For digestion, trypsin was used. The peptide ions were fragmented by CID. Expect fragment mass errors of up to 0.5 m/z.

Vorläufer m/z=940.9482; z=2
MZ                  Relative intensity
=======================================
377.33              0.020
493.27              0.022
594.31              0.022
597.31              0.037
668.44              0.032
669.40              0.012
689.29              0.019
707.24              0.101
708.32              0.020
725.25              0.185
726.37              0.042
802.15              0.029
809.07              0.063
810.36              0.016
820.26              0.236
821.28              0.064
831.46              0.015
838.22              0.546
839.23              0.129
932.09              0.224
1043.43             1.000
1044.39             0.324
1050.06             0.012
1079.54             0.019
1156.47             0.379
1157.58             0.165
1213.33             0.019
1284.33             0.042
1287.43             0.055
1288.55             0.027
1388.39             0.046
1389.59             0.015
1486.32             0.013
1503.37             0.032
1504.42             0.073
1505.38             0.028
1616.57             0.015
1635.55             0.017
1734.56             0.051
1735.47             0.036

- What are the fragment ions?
  597.31 is y5, 1043.43 is y9, 1156.47 is y10, 1287.43 is y11, 1388.39 is y12, 1503.37 is y13, 809.07 is y14^2+, 493.27 is b4, 594.31 is b5, 725.25 is b6, 838.22 is b7, 1213.33 is b10, 1284.33 is b11, 1504.42 is b13, 1635.55 is b14, 1734.56 is b15, 707.24 is b6-H2O, 820.26 is b7-H2O, 932.09 is precursor-H2O^2+, 708.32 is b6-H2O iso1, 726.37 is b6 iso1, 821.28 is b7-H2O iso1, 839.23 is b7 iso1, 1044.39 is y9 iso1, 1157.58 is y10 iso1, 1288.55 is y11 iso1, 1389.59 is y12 iso1, 1505.38 is b13 iso1, 1735.47 is b15 iso1

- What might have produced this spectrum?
  TYLDTMLPDYAGYMVK
How sure: 99%

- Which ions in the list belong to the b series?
  b4, b5, b6, b7, b10, b11, b13, b14 and b15.

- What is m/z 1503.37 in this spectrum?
  For m/z 1503.37, the assignment is y13: the last 13 residues (DTMLPDYAGYMVK), charge 1+.